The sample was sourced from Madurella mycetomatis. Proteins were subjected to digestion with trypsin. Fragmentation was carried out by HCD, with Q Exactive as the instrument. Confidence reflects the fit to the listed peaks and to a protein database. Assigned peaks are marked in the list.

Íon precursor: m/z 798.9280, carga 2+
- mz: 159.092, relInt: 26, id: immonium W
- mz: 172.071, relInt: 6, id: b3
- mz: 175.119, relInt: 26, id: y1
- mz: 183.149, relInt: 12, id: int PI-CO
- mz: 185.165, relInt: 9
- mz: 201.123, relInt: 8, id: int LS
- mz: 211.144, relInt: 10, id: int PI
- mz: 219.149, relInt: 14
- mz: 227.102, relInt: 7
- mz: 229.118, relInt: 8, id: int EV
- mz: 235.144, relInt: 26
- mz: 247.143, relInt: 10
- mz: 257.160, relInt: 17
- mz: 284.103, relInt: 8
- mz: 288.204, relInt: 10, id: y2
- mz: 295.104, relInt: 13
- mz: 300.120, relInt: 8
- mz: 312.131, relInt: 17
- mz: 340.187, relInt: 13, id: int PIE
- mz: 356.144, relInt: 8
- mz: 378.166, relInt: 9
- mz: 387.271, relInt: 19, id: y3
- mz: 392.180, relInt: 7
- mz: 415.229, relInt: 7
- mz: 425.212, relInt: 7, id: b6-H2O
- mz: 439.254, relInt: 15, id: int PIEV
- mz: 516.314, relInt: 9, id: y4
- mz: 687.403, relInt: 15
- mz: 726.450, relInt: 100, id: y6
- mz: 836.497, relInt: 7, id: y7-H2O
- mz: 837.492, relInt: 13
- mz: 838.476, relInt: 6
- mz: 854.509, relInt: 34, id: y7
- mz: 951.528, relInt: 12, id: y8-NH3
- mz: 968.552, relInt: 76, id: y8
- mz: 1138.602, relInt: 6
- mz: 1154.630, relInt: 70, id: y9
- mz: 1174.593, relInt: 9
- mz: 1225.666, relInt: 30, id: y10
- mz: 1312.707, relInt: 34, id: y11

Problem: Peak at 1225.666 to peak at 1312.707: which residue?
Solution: The residue mass of serine (S) is 87.032, which matches the gap of 87.041.

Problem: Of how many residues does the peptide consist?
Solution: It contains 15 residues.

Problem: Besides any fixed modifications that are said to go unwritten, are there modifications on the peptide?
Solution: None.

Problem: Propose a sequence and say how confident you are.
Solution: GGGLSAWNQPIEVIR [almost certain, 99%]

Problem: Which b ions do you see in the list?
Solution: b3.

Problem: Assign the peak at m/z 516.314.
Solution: Assignment for m/z 516.314: y4, i.e. the last 4 residues (EVIR), charge 1+.

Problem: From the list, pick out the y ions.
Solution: y1, y2, y3, y4, y6, y7, y8, y9, y10 and y11.

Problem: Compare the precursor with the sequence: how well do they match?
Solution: That is an error of -0.3 ppm, since the calculated m/z is 798.9283.